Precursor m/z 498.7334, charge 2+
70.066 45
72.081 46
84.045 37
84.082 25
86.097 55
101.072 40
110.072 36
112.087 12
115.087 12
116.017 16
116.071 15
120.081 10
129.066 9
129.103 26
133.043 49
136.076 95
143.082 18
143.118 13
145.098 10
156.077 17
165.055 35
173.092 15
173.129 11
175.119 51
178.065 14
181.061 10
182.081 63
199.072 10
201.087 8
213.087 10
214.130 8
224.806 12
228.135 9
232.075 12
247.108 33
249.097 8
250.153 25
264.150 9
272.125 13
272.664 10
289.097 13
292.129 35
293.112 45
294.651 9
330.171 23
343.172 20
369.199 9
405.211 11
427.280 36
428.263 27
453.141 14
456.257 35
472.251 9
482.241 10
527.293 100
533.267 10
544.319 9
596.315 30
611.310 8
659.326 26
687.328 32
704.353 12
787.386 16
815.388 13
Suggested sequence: GREIAC[Carbamidomethyl]QY
Confidence in the match: 99%
Molecular formula: C41H65N13O14S | Calculated mass: 995.4495 Da | Intensity explained: 49% | Bond coverage: 6 of 7 | Measured neutral mass: 995.452 Da
Ions assigned:
imm E-18	84.045
imm L/I	86.097
imm Q	101.072
imm R-17	112.087
imm C(cam)	133.043
imm Y	136.076
y1	182.081
b2	214.130
b5(2+)	264.150
y2-18	292.129
y2-17	293.112
b3	343.172
a4	428.263
y3-17	453.141
b4	456.257
b5	527.293
a6	659.326
b6	687.328
a7	787.386
b7	815.388

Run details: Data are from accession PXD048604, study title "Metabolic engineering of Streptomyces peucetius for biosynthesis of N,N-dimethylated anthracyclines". Sampled organism(s): Streptomyces peucetius subsp. caesius. For digestion, trypsin was used. Acquisition: HCD on Q Exactive HF.